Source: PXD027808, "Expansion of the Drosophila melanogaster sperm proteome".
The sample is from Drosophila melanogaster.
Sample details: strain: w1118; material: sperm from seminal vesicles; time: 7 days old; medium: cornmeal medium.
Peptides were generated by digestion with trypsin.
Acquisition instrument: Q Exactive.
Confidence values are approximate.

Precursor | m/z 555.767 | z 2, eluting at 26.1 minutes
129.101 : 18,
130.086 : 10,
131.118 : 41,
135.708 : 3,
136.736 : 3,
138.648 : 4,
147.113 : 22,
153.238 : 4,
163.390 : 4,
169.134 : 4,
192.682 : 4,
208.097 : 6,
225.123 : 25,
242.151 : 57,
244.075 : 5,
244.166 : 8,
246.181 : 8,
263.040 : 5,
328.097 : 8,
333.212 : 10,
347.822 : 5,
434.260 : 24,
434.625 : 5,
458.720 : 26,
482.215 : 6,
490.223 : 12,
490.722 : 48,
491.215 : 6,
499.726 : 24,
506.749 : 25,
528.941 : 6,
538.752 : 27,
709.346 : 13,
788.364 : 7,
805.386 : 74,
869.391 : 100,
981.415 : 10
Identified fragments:
m/z 869.391: y7
m/z 805.386: y7-64
m/z 242.151: b2
m/z 490.722: y8-17^2
m/z 225.123: b2-17
m/z 434.260: y4
m/z 147.113: y1
m/z 129.101: y1-18
m/z 709.346: y6
m/z 490.223: y8-18^2
m/z 130.086: y1-17
m/z 333.212: y3
m/z 246.181: y2
Match: IQC(cam)M(ox)QTSVK
P(correct): 99%
PTMs: carbamidomethylation on C3 and oxidation on M4; Chemical formula: C44H79N13O16S2